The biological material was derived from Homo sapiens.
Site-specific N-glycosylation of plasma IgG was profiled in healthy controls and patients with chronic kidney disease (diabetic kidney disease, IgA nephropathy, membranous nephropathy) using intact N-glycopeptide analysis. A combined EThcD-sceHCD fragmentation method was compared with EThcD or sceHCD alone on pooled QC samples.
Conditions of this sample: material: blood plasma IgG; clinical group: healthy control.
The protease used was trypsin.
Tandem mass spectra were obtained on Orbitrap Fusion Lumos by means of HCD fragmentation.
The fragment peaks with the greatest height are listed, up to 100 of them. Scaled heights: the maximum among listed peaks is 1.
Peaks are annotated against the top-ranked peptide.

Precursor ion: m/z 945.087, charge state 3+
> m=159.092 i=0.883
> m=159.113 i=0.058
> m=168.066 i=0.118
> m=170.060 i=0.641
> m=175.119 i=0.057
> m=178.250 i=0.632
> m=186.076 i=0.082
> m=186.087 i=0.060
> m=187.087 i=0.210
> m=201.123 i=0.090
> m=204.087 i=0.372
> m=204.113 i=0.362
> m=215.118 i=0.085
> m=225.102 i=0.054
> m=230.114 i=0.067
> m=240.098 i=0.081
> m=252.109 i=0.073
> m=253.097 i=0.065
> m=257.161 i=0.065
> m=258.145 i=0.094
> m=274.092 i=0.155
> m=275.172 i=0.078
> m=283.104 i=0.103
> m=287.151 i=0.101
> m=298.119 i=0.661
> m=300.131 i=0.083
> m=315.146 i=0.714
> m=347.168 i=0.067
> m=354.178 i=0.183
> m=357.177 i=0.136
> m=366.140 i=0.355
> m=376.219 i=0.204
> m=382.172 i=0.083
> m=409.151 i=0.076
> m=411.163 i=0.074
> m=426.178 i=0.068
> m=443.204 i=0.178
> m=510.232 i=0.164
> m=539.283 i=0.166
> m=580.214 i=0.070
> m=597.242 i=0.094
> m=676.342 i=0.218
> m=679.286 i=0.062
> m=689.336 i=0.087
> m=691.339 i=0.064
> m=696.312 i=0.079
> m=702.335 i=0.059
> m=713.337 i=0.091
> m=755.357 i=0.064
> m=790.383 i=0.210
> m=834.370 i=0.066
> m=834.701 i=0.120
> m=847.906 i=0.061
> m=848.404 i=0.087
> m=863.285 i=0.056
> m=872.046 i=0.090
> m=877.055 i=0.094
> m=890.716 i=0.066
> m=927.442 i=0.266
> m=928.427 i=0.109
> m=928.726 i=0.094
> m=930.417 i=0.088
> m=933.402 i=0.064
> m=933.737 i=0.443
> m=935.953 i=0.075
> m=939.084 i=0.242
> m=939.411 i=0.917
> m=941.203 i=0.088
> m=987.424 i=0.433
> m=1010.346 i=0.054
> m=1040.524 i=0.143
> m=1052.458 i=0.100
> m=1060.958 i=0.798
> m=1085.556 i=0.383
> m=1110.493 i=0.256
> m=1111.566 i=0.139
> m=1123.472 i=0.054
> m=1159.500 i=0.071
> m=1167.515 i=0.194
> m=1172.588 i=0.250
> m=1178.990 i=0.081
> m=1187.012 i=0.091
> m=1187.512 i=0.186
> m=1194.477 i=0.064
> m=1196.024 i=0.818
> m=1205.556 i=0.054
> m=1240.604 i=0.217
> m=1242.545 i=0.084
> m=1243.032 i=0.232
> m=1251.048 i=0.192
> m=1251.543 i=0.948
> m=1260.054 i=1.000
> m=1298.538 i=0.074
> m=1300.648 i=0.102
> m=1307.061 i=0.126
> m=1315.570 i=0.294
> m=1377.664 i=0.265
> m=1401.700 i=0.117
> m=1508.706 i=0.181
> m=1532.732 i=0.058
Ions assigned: no ion series assigned
First choice: no peptide assigned
Neutral mass: 2832.239 Da